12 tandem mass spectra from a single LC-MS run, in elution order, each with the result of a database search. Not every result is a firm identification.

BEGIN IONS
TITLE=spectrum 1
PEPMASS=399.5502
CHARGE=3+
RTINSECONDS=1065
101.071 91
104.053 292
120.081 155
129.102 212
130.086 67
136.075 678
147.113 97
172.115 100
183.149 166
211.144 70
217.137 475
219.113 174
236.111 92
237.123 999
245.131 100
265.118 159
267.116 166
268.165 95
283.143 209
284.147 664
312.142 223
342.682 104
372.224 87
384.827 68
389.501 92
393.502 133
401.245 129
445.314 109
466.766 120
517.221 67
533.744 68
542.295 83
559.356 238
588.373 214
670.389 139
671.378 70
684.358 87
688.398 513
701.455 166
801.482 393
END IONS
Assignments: 147.113 = y1 +K, 445.314 = y4 +GKL, 559.356 = y5 +N, 688.398 = y6 +E, 801.482 = y7 +L, 401.245 = y7^2, 466.766 = y8^2 +M, 265.118 = b2 +TY, 129.102 = y1-H2O, 130.086 = y1-NH3, 670.389 = y6-H2O, 671.378 = y6-NH3, 237.123 = a2, 217.137 = int ML-CO, 245.131 = int ML, 104.053 = imm. M, 136.075 = imm. Y
Candidate: TYMLENGKLK (0.99)
Chemical formula: C53H89N13O16S | Mass error: +1.4 ppm | Share of listed intensity explained: 59% | Taxon: Akkermansia muciniphila

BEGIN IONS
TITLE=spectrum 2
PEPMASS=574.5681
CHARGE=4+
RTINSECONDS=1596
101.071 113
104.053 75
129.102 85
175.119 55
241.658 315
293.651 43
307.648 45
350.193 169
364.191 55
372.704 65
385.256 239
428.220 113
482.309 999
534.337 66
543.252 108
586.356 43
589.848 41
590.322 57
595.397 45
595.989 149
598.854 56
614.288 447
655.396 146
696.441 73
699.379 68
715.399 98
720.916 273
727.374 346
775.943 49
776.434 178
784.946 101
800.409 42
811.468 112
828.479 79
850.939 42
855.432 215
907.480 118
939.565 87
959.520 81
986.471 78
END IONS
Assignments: 175.119 = y1 +R, 385.256 = y3 +PI, 482.309 = y4 +P, 241.658 = y4^2, 595.397 = y5 +L, 696.441 = y6 +T, 811.468 = y7 +D, 939.565 = y8 +K, 534.337 = y9^2 +K, 598.854 = y10^2 +E, 655.396 = y11^2 +L, 720.916 = y12^2 +M, 784.946 = y13^2 +Q, 543.252 = b5, 614.288 = b6 +A, 307.648 = b6^2, 727.374 = b7 +L, 364.191 = b7^2, 855.432 = b8 +Q, 428.220 = b8^2, 986.471 = b9 +M, 800.409 = b14^2, 850.939 = b15^2 +T, 907.480 = b16^2 +L, 589.848 = y10-H2O^2, 775.943 = y13-H2O^2, 776.434 = y13-NH3^2, 101.071 = a2, 699.379 = a7, 104.053 = imm. M
Candidate: AGREEALQMLEKKDTLPPIR (0.99)
Chemical formula: C99H171N29O31S | Mass error: +0.7 ppm | Share of listed intensity explained: 84% | Taxon: Akkermansia muciniphila

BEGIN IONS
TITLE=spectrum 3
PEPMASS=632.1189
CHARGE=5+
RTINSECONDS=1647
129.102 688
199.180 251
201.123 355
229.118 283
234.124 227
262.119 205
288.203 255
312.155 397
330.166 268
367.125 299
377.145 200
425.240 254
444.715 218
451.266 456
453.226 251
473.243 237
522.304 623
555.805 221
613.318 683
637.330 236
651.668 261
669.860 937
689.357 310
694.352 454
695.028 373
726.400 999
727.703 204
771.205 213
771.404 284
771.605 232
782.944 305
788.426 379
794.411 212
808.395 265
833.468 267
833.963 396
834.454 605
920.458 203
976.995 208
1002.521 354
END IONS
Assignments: 288.203 = y2 +IR, 451.266 = y3 +Y, 522.304 = y4 +A, 637.330 = y5 +D, 694.352 = y6 +G, 808.395 = y7 +N, 453.226 = y8^2 +P, 920.458 = b15^2, 976.995 = b16^2 +I, 651.668 = b16^3, 727.703 = b18^3 +VE, 444.715 = y8-NH3^2, 312.155 = int SEL-H2O, 330.166 = int SEL
Candidate: KYSELTEEDKKVPYEIVEAPNGDAYIR (0.90)
Chemical formula: C141H218N34O48 | Mass error: -2.6 ppm | Share of listed intensity explained: 31% | Taxon: Akkermansia muciniphila

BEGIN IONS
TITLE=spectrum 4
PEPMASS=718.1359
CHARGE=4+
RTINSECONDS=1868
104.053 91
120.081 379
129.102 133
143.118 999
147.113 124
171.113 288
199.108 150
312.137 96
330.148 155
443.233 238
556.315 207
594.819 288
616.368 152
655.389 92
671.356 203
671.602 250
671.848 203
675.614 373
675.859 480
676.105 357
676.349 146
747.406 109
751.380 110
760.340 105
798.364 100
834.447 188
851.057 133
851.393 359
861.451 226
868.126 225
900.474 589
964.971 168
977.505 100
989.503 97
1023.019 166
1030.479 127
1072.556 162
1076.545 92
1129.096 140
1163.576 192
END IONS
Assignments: 147.113 = y1 +K, 616.368 = y5, 747.406 = y6 +M, 861.451 = y7 +N, 989.503 = y8 +Q, 1076.545 = y9 +S, 1163.576 = y10 +S, 751.380 = y13^2 +PIQ, 1023.019 = y18^2, 1072.556 = y19^2 +V, 1129.096 = y20^2 +L, 834.447 = y22^3 +MI, 868.126 = y23^3 +T, 900.474 = y24^3 +P, 171.113 = b2 +GI, 129.102 = y1-H2O, 143.118 = a2, 199.108 = int PT, 312.137 = int PTM-H2O, 330.148 = int PTM, 443.233 = int IPTM, 556.315 = int PTMIL, 655.389 = int PTMILV, 104.053 = imm. M
Candidate: GIPTMILVDKDGKPIQSSQNMEQLVK (0.99)
Chemical formula: C124H213N33O40S2 | Mass error: +1.9 ppm | Share of listed intensity explained: 57% | Taxon: Akkermansia muciniphila

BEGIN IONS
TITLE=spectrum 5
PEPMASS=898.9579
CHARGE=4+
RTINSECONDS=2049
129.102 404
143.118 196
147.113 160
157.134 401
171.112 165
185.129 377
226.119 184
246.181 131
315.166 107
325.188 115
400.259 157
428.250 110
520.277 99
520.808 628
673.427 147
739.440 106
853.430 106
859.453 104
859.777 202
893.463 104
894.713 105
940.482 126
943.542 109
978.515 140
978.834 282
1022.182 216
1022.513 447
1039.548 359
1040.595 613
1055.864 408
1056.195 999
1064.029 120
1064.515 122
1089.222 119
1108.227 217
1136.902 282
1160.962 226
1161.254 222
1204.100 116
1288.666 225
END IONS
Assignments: 147.113 = y1 +K, 246.181 = y2 +V, 1039.548 = y9, 520.277 = y9^2, 1288.666 = y21^2, 859.453 = y21^3, 1022.182 = y25^3, 1055.864 = y26^3 +T, 1136.902 = y29^3 +SGV, 185.129 = b2 +LA, 428.250 = b5 +SGV, 129.102 = y1-H2O, 1022.513 = y9-NH3, 1204.100 = b21-H2O^2, 157.134 = a2, 400.259 = a5, 894.713 = precursor-NH3^4, 315.166 = int ASGV, 1056.195 = y26^3 isotope
Candidate: LASGVTMDELPYWRKGSLEKYEPYGDYVVVK (0.90)
Chemical formula: C166H250N38O49S | Mass error: +1.8 ppm | Share of listed intensity explained: 55% | Taxon: Akkermansia muciniphila

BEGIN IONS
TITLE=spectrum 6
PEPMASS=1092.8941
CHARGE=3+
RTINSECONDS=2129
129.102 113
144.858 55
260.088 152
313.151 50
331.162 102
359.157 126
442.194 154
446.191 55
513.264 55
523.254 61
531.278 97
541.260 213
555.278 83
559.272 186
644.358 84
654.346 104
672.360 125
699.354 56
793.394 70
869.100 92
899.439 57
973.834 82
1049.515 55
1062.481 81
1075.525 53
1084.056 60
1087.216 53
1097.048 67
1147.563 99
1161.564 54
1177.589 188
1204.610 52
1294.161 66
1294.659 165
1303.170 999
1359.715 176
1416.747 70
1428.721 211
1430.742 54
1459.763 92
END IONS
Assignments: 699.354 = y6, 899.439 = y8 +AE, 1062.481 = y9 +Y, 1161.564 = y10 +V, 1428.721 = y13 +PGI, 1097.048 = y20^2, 1147.563 = y21^2 +T, 1303.170 = y24^2 +PTL, 1359.715 = y25^2 +L, 1459.763 = y27^2 +SL, 260.088 = b3 +SDG, 359.157 = b4 +V, 446.191 = b5 +S, 559.272 = b6 +L, 672.360 = b7 +L, 129.102 = y1-H2O, 1294.161 = y24-H2O^2, 1294.659 = y24-NH3^2, 541.260 = b6-H2O, 654.346 = b7-H2O, 331.162 = a4, 531.278 = a6, 1087.216 = precursor-NH3^3
Candidate: SDGVSLLPTLTGHADQQKPGIVYAEYNFAGK (0.90)
Chemical formula: C147H226N38O47 | Mass error: +4.3 ppm | Share of listed intensity explained: 72% | Taxon: Akkermansia muciniphila

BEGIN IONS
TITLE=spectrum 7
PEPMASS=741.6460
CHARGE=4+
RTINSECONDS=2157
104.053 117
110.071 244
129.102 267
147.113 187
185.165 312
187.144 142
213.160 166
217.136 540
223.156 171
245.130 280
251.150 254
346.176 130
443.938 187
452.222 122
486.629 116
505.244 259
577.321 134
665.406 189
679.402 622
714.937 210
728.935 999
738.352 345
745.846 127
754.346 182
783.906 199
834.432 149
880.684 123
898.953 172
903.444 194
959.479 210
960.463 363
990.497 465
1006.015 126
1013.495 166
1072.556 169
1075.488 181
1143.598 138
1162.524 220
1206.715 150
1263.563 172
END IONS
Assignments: 147.113 = y1 +K, 577.321 = y4 +WMI, 903.444 = y7 +PND, 452.222 = y7^2, 960.463 = y8 +G, 1075.488 = y9 +D, 1162.524 = y10 +S, 1263.563 = y11 +T, 754.346 = y13^2 +PF, 251.150 = b2 +HL, 679.402 = b12^2, 728.935 = b13^2 +V, 129.102 = y1-H2O, 223.156 = a2, 185.165 = int VI-CO, 213.160 = int VI, 217.136 = int PF-CO, 245.130 = int PF, 346.176 = int PFT, 104.053 = imm. M, 110.071 = imm. H
Candidate: HLDVIRKELPGVVPFTSDGPNDWMIK (0.90)
Chemical formula: C135H211N35O38S | Mass error: +5.9 ppm | Share of listed intensity explained: 62% | Taxon: Akkermansia muciniphila

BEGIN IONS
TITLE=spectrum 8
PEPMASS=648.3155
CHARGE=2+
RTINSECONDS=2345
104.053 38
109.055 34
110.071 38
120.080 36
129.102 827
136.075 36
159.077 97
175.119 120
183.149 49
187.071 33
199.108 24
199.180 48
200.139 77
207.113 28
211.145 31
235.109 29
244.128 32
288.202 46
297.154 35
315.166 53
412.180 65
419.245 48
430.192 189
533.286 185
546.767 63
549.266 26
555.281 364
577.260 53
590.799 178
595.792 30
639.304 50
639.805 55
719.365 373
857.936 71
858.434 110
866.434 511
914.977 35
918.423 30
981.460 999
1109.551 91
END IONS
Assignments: 175.119 = y1 +R, 288.202 = y2 +L, 419.245 = y3 +M, 533.286 = y4 +N, 719.365 = y5 +W, 866.434 = y6 +F, 981.460 = y7 +D, 1109.551 = y8 +K, 555.281 = y8^2, 590.799 = y9^2 +A, 187.071 = b2 +DA, 315.166 = b3 +K, 430.192 = b4 +D, 577.260 = b5 +F, 546.767 = y8-NH3^2, 297.154 = b3-H2O, 412.180 = b4-H2O, 159.077 = a2, 549.266 = a5, 639.304 = precursor-H2O^2, 639.805 = precursor-NH3^2, 200.139 = int AK, 244.128 = int KD, 104.053 = imm. M, 120.080 = imm. F
Candidate: DAKDFWNMLR (0.99)
Chemical formula: C58H86N16O16S | Mass error: +2.8 ppm | Share of listed intensity explained: 73% | Taxon: Akkermansia muciniphila

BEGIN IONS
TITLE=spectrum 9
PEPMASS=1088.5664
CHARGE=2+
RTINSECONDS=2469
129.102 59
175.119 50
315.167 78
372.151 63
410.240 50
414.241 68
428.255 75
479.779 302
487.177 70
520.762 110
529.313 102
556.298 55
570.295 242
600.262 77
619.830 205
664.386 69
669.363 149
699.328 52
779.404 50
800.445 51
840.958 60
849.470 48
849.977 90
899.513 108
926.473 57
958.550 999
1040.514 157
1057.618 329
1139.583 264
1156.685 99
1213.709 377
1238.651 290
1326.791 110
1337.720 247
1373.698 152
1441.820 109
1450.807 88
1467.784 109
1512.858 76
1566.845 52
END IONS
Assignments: 1373.698 = y12, 428.255 = b4, 129.102 = y1-H2O, 410.240 = b4-H2O
Candidate: LINSIFDPKALDDMVVEEK (0.60) / another sequence or form (0.40)
Further peaks fit a co-eluting peptide: VSQVIHDFNVVVIDGGAADLGVVPGSKLAVMR (3+), giving 175.119 = y1, 315.167 = b3, 779.404 = b7, 926.473 = b8, 958.550 = y9, 1040.514 = b9, 1057.618 = y10, 1139.583 = b10, 1156.685 = y11, 1213.709 = y12, 1238.651 = b11, 1326.791 = y13, 1337.720 = b12, 1441.820 = y14, 1450.807 = b13, 1512.858 = y15

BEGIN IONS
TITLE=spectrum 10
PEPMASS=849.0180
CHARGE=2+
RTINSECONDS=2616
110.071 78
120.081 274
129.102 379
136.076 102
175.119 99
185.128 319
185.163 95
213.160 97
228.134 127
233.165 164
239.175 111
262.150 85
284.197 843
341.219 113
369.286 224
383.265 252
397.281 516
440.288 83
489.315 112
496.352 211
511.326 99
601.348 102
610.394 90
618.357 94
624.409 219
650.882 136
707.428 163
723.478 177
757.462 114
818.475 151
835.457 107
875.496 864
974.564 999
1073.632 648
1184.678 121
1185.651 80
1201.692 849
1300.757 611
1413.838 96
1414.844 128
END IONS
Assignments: 175.119 = y1 +R, 262.150 = y2 +S, 489.315 = y4 +KV, 618.357 = y5 +E, 818.475 = y7 +SL, 875.496 = y8 +G, 974.564 = y9 +V, 1073.632 = y10 +V, 1201.692 = y11 +Q, 601.348 = y11^2, 1300.757 = y12 +V, 650.882 = y12^2, 1413.838 = y13 +I, 707.428 = y13^2, 185.128 = b2 +LA, 284.197 = b3 +V, 397.281 = b4 +I, 496.352 = b5 +V, 624.409 = b6 +Q, 723.478 = b7 +V, 369.286 = a4, 185.163 = int VI-CO, 213.160 = int VI, 228.134 = int VQ, 341.219 = int IVQ, 383.265 = int AVIV, 440.288 = int VIVQ, 1414.844 = y13 isotope
Candidate: LAVIVQVVGSLEKVSR (0.99)
Chemical formula: C76H137N21O22 | Mass error: -1.9 ppm | Share of listed intensity explained: 83% | Taxon: Akkermansia muciniphila

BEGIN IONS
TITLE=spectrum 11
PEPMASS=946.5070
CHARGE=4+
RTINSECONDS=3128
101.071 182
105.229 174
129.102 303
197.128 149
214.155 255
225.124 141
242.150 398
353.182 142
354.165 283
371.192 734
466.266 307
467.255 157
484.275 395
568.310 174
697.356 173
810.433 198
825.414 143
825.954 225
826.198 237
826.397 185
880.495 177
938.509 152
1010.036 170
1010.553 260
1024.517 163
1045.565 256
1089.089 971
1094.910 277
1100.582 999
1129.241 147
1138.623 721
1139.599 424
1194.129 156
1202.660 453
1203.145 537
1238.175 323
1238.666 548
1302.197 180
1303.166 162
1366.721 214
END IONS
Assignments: 880.495 = y16^2, 1010.036 = y18^2 +QM, 1045.565 = y19^2 +A, 1089.089 = y20^2 +S, 1138.623 = y21^2 +V, 1202.660 = y22^2 +Q, 1238.175 = y23^2 +A, 1302.197 = y24^2 +Q, 1366.721 = y25^2 +E, 1100.582 = y31^3, 242.150 = b2 +QL, 371.192 = b3 +E, 484.275 = b4 +L, 810.433 = b8, 1194.129 = y22-NH3^2, 225.124 = b2-NH3, 353.182 = b3-H2O, 354.165 = b3-NH3, 466.266 = b4-H2O, 467.255 = b4-NH3, 101.071 = a1, 214.155 = a2, 568.310 = int PGATLQ, 1238.666 = y23^2 isotope
Candidate: QLELPGATLQEQAQVSAQMTEAQKISGELIKSLSR (0.90)
Chemical formula: C161H276N46O56S | Mass error: +2.8 ppm | Share of listed intensity explained: 70% | Taxon: Akkermansia muciniphila

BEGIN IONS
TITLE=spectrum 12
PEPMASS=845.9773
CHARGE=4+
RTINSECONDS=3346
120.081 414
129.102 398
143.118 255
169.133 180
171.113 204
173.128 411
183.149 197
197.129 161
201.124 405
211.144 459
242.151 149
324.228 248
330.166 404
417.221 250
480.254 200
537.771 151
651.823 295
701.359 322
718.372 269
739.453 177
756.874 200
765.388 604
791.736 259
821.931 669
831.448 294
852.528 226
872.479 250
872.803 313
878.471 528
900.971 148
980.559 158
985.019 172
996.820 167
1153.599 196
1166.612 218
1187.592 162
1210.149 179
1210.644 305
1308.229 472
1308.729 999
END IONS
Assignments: 1153.599 = y21^2, 1210.149 = y22^2 +L, 1308.229 = y24^2 +PV, 872.479 = y24^3, 201.124 = b2 +TV, 330.166 = b3 +E, 129.102 = y1-H2O, 173.128 = a2, 324.228 = int LPL, 120.081 = imm. F, 1210.644 = y22^2 isotope, 1308.729 = y24^2 isotope
Candidate: TVELPLLPVLADMEFSGIRVLPESLEKASVK (0.60) / another sequence or form (0.40)

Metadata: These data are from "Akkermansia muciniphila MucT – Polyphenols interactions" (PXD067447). Taxonomy: Akkermansia muciniphila ATCC BAA-835. Conditions of this sample: strain: MucT (ATCC BAA-835); material: cells; medium: basal medium; treatment: vehicle control; time: 12 h. The enzyme used for digestion was trypsin. Instrument used: Orbitrap Exploris 480. Fragmentation used: HCD.